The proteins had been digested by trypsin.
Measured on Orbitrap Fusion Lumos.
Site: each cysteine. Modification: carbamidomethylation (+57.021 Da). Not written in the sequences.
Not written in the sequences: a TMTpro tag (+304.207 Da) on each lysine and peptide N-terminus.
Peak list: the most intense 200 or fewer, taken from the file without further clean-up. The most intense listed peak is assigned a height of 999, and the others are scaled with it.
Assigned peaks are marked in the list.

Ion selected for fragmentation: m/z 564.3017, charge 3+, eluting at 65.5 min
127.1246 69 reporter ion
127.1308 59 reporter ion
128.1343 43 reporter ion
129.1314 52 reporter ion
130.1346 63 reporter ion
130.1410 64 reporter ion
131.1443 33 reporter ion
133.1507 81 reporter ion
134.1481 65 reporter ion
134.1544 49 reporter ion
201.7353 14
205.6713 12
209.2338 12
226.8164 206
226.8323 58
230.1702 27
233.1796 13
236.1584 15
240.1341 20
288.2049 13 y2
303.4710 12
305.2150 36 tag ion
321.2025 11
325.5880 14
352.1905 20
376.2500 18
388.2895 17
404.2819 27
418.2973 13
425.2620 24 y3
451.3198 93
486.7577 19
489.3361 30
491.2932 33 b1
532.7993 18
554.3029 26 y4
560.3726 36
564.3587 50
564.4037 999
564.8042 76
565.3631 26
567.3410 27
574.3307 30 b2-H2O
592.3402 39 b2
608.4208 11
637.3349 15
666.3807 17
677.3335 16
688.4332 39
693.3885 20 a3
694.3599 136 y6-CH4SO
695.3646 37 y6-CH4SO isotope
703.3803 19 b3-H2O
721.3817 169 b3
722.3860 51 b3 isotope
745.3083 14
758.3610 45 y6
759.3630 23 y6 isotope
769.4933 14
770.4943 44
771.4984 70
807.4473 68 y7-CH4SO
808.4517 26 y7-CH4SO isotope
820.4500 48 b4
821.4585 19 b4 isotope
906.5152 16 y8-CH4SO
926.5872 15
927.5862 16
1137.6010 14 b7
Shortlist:
* WTEVIGM(+15.99)EHIR | 99%
Modified residues: oxidation on M7 | Monoisotopic mass: 1689.8833 Da | Backbone bonds with an ion: 8 of 10 | Measured neutral mass: 1689.883 Da | Order taken from the database: G6-M7, I10-R11